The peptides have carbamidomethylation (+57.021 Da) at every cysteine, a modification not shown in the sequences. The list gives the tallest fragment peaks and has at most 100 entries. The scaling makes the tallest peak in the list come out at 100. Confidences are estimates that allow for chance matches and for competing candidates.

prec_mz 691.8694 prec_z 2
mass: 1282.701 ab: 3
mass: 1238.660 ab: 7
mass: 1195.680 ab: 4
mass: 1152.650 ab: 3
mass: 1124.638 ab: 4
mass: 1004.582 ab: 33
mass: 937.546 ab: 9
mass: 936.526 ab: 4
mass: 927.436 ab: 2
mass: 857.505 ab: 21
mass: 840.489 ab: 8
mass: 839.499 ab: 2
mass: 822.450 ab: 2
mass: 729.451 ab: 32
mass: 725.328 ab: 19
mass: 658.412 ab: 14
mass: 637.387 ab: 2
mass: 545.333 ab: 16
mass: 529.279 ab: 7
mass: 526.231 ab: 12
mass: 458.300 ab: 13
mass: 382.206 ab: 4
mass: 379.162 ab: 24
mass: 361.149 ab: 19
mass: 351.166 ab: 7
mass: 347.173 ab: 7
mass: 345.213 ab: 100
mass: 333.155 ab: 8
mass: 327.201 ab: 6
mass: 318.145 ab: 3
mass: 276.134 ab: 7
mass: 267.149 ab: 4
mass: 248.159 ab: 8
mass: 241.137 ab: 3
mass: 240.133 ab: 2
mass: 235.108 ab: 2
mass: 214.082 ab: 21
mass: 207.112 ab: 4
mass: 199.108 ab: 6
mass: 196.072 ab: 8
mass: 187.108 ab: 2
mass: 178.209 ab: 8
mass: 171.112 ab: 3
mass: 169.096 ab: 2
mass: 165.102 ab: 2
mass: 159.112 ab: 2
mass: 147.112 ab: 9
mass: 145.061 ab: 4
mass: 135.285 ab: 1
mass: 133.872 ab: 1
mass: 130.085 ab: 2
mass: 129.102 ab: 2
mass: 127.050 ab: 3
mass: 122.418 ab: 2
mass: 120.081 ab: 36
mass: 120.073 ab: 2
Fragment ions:
ion	m/z
F immonium	120.08
y1-H2O	129.10
y1-NH3	130.09
b1	145.06
y1	147.11
internal PT-CO	171.11
internal PT	199.11
internal SF-CO	207.11
b2-H2O	214.08
internal SF	235.11
y2	248.16
internal FQ	276.13
y3-H2O	327.20
y3	345.21
internal FQA	347.17
a3	351.17
b3-H2O	361.15
b3	379.16
y4	458.30
b4	526.23
y5	545.33
y6	658.41
b6	725.33
y7	729.45
y8-H2O	839.50
y8-NH3	840.49
y8	857.51
y9	1004.58
y11	1238.66
Peptide matches: {"[Carbamyl]-TSFFQALSIPTK": "90%"}
Elemental formula: C64H99N15O19; Share of listed intensity explained: 82%; Bond coverage: 10 of 11; Neutral mass: 1381.724 Da; Order not shown by the fragments: S2-F3

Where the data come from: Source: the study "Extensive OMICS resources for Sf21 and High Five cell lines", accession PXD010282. Species in the dataset: Spodoptera frugiperda and Trichoplusia ni. Recorded for this sample: strain: High Five; material: cells; extract: tryptic peptides, high pH reversed-phase prefractionated; method: MaxQuant Andromeda peak list, HCD FTMS. Peptides were produced with trypsin as the protease. The software merged each recognised isotope cluster into one peak at charge 1.